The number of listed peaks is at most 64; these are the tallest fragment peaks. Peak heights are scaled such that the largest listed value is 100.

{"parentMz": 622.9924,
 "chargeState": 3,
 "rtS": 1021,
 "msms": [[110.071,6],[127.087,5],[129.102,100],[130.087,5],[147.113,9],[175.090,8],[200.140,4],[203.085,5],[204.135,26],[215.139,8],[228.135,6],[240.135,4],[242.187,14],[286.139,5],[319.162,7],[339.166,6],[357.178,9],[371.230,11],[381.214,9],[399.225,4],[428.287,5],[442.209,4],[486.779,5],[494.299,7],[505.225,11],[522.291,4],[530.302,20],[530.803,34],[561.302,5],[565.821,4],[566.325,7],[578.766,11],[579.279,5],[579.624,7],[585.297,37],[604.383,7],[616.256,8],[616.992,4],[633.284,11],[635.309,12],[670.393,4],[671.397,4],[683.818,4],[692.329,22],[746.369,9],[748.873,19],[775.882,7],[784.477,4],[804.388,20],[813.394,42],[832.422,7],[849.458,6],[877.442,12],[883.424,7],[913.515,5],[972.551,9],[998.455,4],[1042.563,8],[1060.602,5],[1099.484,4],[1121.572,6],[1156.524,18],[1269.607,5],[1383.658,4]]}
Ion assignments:
  147.113 y1 +K
  204.135 y2 +G
  319.162 y3 +D
  505.225 y5 +GE
  633.284 y6 +Q
  746.369 y7 +I
  883.424 y8 +H
  998.455 y9 +D
  1156.524 y11 +GT
  578.766 y11++
  1269.607 y12 +L
  635.309 y12++
  1383.658 y13 +N
  692.329 y13++
  748.873 y14++ +I
  813.394 y15++ +E
  877.442 y16++ +K
  585.297 y16+++
  242.187 b2 +IK
  371.230 b3 +E
  561.302 b10++
  832.422 b15++
  129.102 y1-H2O
  130.087 y1-NH3
  616.256 y6-NH3
  683.818 y13-NH3++
  804.388 y15-H2O++
  616.992 parent-H2O+++
  200.140 internal-IN-CO
  228.135 internal-IN
  339.166 internal-EIN-H2O
  357.178 internal-EIN
  110.071 Imm-H
Plausible peptides:
- IKEINLGTDHIQGEDGK, probability 99%
PTMs: none
Calculated monoisotopic mass: 1865.9483 Da
Error: +3.8 ppm
Bonds covered: 14 of 16
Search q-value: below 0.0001
From protein: DNA/RNA-binding protein Alba (albA, P60850)
Location: 60-76
Neutral mass: 1865.955 Da

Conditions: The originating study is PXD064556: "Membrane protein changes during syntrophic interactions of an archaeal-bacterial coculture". Species listed for the study: Nitratidesulfovibrio vulgaris str. Hildenborough and Methanococcus maripaludis S2. Sample details: treatment: monoculture; material: whole cells; medium: CCMA medium, anaerobic, 37 °C; time: stationary phase. The digestion used trypsin. Data were collected with HCD fragmentation on Orbitrap Exploris 480.